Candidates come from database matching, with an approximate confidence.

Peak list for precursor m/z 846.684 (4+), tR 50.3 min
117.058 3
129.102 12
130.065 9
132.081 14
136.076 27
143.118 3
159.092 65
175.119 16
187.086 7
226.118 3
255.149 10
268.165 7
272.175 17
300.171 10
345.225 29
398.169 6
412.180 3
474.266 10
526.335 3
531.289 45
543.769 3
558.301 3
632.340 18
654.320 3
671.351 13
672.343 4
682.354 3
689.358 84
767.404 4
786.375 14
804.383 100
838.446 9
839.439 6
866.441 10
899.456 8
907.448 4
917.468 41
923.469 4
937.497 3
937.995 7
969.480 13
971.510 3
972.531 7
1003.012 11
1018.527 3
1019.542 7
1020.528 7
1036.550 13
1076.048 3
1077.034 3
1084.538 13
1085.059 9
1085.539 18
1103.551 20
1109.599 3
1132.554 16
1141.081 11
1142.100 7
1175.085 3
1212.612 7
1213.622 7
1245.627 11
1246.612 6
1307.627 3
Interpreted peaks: y1 +R 175.119, y3 +GL 345.225, y4 +E 474.266, y5 +G 531.289, y6 +T 632.340, y7 +G 689.358, y8 +D 804.383, y9 +I 917.468, y10 +W 1103.551, b5 526.335, b8 +YM(ox)S 923.469, b9 +L 1036.550, b17(2+) 937.497, b18(2+) +M 1003.012, b19(2+) +Y 1084.538, b20(2+) +I 1141.081, y7-18 671.351, y8-18 786.375, y9-18 899.456, y10-18 1085.539, y10-17(2+) 543.769, b10-18(2+) 558.301, a2 143.118, int(PQ) 226.118, int(IW-28) 272.175, int(IW) 300.171, int(PQGE) 412.180, imm(Y) 136.076, imm(W) 159.092
Ranked matches: {"GIKQVYM(ox)SLPQGEKVQAMYIWIDGTGEGLR": "99%"}
Modifications: oxidation on M7
Chemical formula: C151H239N39O45S2
Calculated mass: 3382.7054 Da
Share of listed intensity explained: 72%
Backbone bonds with an ion: 15 of 29
From protein: Glutamine synthetase (GLUL, P15104)
Neutral mass: 3382.707 Da
Residues the ladder does not order: G1-V5, Y6-S8, P10-A17, G28-L29

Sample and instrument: Taxon: Homo sapiens. The sample was digested using trypsin. Fragmentation | HCD.